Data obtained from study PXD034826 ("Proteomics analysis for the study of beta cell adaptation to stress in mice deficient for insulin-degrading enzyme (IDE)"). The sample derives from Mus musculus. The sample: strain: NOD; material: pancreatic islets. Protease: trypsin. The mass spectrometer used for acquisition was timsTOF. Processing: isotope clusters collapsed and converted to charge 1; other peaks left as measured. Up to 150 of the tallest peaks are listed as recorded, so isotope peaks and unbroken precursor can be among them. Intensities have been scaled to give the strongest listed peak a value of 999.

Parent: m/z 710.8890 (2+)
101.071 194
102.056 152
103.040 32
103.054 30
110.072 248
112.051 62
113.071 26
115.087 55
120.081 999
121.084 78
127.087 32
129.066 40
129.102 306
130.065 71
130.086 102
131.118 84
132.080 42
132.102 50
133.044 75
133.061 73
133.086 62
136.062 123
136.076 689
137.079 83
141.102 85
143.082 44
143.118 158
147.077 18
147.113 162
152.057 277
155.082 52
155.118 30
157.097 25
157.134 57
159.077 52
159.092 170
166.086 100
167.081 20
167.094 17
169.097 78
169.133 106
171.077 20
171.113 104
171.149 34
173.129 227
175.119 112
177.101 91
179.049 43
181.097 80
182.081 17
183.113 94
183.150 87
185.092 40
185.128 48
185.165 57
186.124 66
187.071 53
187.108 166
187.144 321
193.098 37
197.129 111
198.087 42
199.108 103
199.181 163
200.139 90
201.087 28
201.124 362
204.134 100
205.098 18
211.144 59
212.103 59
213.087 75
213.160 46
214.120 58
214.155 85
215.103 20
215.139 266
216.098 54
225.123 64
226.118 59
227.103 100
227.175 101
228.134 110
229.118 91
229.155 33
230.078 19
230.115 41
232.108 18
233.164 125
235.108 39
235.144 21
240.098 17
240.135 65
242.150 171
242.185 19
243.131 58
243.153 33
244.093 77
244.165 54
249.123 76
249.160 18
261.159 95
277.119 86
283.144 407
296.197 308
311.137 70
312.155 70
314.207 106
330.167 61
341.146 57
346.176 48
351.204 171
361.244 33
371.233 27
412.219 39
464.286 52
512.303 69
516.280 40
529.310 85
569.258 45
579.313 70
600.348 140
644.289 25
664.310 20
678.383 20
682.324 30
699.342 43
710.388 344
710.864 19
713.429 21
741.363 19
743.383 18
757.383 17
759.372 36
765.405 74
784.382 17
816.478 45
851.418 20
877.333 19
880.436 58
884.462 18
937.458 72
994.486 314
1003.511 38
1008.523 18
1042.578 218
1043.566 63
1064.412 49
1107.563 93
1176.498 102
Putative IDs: no confident match
Measured neutral mass: 1419.763 Da